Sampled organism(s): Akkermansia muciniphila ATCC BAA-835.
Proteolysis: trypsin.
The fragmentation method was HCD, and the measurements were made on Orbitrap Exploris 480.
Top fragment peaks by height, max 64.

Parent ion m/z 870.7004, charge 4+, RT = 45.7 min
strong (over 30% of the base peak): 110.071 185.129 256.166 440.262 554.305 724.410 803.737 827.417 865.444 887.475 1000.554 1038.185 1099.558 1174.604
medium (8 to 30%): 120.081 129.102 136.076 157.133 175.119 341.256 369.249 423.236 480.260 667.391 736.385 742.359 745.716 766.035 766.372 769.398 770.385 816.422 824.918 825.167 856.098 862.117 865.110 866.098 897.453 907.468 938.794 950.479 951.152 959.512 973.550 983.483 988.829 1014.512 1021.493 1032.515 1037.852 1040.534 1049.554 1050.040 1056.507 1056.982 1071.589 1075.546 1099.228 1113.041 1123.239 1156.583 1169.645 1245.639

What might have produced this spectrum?
LAALFDEHGALDRLQGFVSGHACALYGLNPPAR 99%

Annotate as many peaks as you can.
110.071 imm. H, 120.081 imm. F, 136.076 imm. Y, 157.133 a2, 175.119 y1, 185.129 b2, 256.166 b3, 341.256 a4, 369.249 b4, 423.236 y4-NH3, 440.262 y4, 554.305 y5, 667.391 y6, 724.410 y7, 745.716 b21³⁺, 769.398 b22³⁺, 803.737 b23³⁺, 827.417 b24³⁺, 865.110 b25³⁺, 865.444 b25³⁺ 13C, 887.475 y8, 897.453 b8, 907.468 y26³⁺, 950.479 y27³⁺, 988.829 y28³⁺, 1000.554 y9, 1037.852 y29³⁺, 1038.185 y29³⁺ 13C, 1040.534 b20-H2O²⁺, 1049.554 b20²⁺, 1071.589 y10, 1075.546 y30³⁺, 1099.228 y31³⁺, 1099.558 y31³⁺ 13C, 1174.604 y11, 1245.639 y12